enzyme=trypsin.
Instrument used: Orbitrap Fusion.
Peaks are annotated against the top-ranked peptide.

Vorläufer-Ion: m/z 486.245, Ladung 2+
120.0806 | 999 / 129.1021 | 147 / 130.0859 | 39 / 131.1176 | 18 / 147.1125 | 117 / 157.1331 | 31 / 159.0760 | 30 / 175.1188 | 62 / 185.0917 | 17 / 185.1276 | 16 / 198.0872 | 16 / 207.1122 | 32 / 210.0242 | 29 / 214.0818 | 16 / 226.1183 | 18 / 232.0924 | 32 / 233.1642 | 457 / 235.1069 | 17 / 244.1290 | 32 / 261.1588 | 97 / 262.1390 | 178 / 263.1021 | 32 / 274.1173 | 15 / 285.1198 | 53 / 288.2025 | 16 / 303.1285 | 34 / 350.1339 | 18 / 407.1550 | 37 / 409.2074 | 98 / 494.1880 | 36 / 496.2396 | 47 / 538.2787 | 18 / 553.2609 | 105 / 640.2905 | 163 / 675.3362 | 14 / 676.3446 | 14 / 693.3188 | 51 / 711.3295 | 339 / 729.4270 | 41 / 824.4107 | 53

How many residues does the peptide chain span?
The peptide is 9 residues long.

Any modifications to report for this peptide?
No, nothing to report.

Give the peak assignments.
{"y1": 147.1125, "y2": 262.1390, "y3": 409.2074, "y4": 496.2396, "y5": 553.2609, "y6": 640.2905, "y7": 711.3295, "y8": 824.4107, "b2": 261.1588, "y1-H2O": 129.1021, "y1-NH3": 130.0859, "y2-H2O": 244.1290, "y7-H2O": 693.3188, "a2": 233.1642, "int LA-CO": 157.1331, "int AS": 159.0760, "int LA": 185.1276, "int SF-CO": 207.1122, "int SGS-H2O": 214.0818, "int SGS": 232.0924, "int SF": 235.1069, "int FD": 263.1021, "int ASGS": 303.1285, "int SFD": 350.1339, "int GSFD": 407.1550, "immonium F": 120.0806}

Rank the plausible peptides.
#1 FLASGSFDK	secure, 99%

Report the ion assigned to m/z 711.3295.
What appears at m/z 711.3295 is y7, namely the last 7 residues (ASGSFDK), charge 1+.

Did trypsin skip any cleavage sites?
Zero missed sites.

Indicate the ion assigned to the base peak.
Peak at m/z 120.0806, assigned immonium F: the immonium ion of phenylalanine.

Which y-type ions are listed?
y1, y2, y3, y4, y5, y6, y7 and y8.